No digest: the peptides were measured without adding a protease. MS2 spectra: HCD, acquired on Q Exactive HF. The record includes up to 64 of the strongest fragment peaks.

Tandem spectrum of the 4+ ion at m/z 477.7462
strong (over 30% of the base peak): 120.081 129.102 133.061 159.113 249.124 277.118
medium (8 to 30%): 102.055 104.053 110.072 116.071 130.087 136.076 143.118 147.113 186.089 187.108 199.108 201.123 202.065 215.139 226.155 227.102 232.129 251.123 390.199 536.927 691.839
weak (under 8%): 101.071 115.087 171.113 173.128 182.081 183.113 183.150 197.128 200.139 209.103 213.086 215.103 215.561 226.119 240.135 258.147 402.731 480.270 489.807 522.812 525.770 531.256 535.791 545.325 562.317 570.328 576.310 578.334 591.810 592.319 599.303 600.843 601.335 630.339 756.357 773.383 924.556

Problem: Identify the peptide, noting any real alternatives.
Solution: {"SVIPEGQFMDNKKASEK": 0.99}

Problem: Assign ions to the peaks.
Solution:
101.071,imm(Q)
102.055,imm(E)
104.053,imm(M)
120.081,imm(F)
129.102,y1-H2O
130.087,y1-NH3
147.113,y1
159.113,a2
187.108,b2
209.103,y4-NH3(2+)
258.147,y2-H2O
402.731,y7(2+)
525.770,y9(2+)
536.927,y14(3+)
562.317,y5
599.303,y10(2+)
691.839,y12(2+)
756.357,y13(2+)
773.383,b14(2+)

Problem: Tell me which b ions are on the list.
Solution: b2 and b14.

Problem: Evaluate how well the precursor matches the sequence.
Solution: The calculated m/z equals 477.7437; accordingly, the error equals +5.1 ppm.

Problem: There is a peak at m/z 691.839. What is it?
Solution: The peak at m/z 691.839 is the ion y12(2+), which here means the last 12 residues (GQFMDNKKASEK), charge 2+.